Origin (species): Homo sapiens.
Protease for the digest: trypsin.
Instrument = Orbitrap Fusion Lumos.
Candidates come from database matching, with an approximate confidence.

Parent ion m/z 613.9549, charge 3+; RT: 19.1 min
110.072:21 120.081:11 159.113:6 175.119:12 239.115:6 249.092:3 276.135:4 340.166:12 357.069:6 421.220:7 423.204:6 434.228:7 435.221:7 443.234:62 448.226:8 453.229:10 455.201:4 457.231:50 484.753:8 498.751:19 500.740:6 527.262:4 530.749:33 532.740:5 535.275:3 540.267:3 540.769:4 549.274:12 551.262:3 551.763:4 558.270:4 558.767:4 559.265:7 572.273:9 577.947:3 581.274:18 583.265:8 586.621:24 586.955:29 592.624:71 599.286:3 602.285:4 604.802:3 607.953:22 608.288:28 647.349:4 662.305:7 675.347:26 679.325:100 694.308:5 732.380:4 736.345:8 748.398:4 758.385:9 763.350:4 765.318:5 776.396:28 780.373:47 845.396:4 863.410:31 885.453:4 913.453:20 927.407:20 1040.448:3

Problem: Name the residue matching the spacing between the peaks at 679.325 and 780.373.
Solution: Observed 101.048, residue mass 101.048, matched to threonine (T).

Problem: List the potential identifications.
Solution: FERLETHM[+15.9949]TPEMFR
Confidence in the match: 99%

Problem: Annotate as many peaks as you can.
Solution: 175.119 (y1 +R); 453.229 (y3 +MF); 679.325 (y5 +PE); 340.166 (y5^2); 780.373 (y6 +T); 927.407 (y7 +M[+15.9949]); 532.740 (y8^2 +H); 583.265 (y9^2 +T); 675.347 (b5); 776.396 (b6 +T); 913.453 (b7 +H); 457.231 (b7^2); 530.749 (b8^2 +M[+15.9949]); 581.274 (b9^2 +T); 435.221 (y3-H2O); 763.350 (y6-NH3); 863.410 (y7-CH4SO); 455.201 (y7-H2O^2); 500.740 (y8-CH4SO^2); 551.262 (y9-CH4SO^2); 758.385 (b6-H2O); 448.226 (b7-H2O^2); 572.273 (b9-H2O^2); 647.349 (a5); 748.398 (a6); 592.624 (precursor-CH4SO^3); 607.953 (precursor-H2O^3); 239.115 (int(TH)); 249.092 (int(M[+15.9949]T)); 110.072 (H immonium); 120.081 (F immonium); 551.763 (y9-CH4SO^2 13C); 608.288 (precursor-H2O^3 13C)

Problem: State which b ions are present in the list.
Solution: b5, b6, b7, b8 and b9.